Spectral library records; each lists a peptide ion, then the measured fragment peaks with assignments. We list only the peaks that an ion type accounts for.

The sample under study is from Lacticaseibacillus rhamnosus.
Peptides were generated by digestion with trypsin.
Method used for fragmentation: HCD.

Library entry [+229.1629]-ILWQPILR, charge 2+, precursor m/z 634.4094
    Mz:175.119, intensity:94, annotation:y1
    Mz:230.170, intensity:100, annotation:whole tag
    Mz:271.176, intensity:24, annotation:y2-NH3
    Mz:288.204, intensity:12, annotation:y2
    Mz:315.260, intensity:45, annotation:a1
    Mz:343.254, intensity:48, annotation:b1
    Mz:456.340, intensity:50, annotation:b2
    Mz:481.316, intensity:21, annotation:y4-NH3
    Mz:498.340, intensity:27, annotation:y4
    Mz:626.399, intensity:16, annotation:y5
    Mz:642.420, intensity:34, annotation:b3
    Mz:770.476, intensity:84, annotation:b4
    Mz:812.479, intensity:47, annotation:y6
    Mz:925.561, intensity:75, annotation:y7
    Mz:980.617, intensity:26, annotation:b6
    Mz:1093.692, intensity:14, annotation:b7
Est. probability: 99%

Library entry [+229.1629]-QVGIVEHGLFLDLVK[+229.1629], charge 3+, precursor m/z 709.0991
    Mz:110.072, intensity:44, annotation:immonium H
    Mz:376.277, intensity:46, annotation:y1
    Mz:475.344, intensity:32, annotation:y2
    Mz:496.791, intensity:18, annotation:b7(2+)
    Mz:525.300, intensity:100, annotation:b8(2+)
    Mz:581.843, intensity:39, annotation:b9(2+)
    Mz:588.431, intensity:18, annotation:y3
    Mz:703.454, intensity:29, annotation:y4
    Mz:769.436, intensity:29, annotation:b12(2+)
    Mz:816.541, intensity:32, annotation:y5
    Mz:855.513, intensity:35, annotation:b6
    Mz:963.607, intensity:40, annotation:y6
Est. probability: 99%